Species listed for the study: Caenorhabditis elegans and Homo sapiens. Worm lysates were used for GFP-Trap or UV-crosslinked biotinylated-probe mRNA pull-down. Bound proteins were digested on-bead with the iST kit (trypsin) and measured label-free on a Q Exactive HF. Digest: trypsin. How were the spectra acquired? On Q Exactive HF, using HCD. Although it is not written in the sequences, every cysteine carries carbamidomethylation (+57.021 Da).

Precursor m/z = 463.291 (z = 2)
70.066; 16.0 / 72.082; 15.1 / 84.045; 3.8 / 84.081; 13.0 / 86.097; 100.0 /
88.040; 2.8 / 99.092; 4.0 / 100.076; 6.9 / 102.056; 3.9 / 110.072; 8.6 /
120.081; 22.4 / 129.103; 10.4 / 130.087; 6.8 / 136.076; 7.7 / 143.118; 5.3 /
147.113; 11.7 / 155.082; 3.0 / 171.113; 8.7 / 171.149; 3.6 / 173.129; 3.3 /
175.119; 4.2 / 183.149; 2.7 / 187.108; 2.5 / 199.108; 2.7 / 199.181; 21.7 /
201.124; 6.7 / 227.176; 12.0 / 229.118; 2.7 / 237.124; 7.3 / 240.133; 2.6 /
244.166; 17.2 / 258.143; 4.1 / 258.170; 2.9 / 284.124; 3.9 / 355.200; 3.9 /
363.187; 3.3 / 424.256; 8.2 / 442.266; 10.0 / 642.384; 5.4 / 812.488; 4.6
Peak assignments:
* 147.113 = y1 +K
* 244.166 = y2 +P
* 442.266 = y4 +PT
* 642.384 = y6 +SI
* 812.488 = y8 +GL
* 171.113 = b2 +LG
* 129.103 = y1-H2O
* 130.087 = y1-NH3
* 424.256 = y4-H2O
* 143.118 = a2
* 173.129 = int(LS-CO)
* 199.108 = int(PT)
* 201.124 = int(LS)
* 240.133 = int(GLS-H2O)
* 258.143 = int(GLS)
* 70.066 = imm. P
* 84.081 = imm. K-NH3
* 86.097 = imm. L/I
Peptide: LGLSIPTPK, 99%
PTMs: none
Monoisotopic mass: 924.5644 Da
Explained intensity: 61%
Backbone bonds with an ion: 6 of 8
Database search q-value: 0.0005
Taxon: Caenorhabditis elegans
Observed mass: 924.567 Da